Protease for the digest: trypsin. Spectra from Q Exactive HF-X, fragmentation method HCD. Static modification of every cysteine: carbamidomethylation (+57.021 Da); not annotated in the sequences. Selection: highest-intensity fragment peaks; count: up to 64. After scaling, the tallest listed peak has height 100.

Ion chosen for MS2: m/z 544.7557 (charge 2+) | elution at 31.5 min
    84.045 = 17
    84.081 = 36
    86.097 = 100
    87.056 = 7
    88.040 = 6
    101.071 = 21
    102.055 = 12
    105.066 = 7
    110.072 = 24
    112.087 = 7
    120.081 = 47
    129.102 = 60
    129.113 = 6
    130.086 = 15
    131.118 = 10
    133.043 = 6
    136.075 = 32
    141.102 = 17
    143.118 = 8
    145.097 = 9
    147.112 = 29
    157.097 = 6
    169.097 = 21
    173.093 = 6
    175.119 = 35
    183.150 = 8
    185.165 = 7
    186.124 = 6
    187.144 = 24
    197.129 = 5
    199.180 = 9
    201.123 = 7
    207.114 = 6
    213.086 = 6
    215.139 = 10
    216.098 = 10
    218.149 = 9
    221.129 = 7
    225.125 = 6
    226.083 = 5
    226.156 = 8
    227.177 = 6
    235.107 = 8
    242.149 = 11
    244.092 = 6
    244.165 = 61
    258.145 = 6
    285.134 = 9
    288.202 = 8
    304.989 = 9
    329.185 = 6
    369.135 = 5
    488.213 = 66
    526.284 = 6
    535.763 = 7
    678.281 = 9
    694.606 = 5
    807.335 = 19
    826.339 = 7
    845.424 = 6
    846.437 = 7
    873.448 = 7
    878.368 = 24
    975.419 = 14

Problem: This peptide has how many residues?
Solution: It has 9 residues.

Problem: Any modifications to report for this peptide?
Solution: No, nothing to report.

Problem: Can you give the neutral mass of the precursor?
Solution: 1087.497 Da [(m/z − 1.00728) × 2].

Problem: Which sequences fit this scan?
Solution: IPAEEDQMR (secure)

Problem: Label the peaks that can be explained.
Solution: imm. E-H2O at 84.045, imm. L/I at 86.097, imm. D at 88.040, imm. Q at 101.071, imm. E at 102.055, imm. R-NH3 at 112.087, imm. R at 129.113, y1+ at 175.119, a2+ at 183.150, y8++ at 488.213, y5+ at 678.281, y6+ at 807.335, y7+ at 878.368, y8+ at 975.419

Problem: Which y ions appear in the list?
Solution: y1, y5, y6, y7 and y8.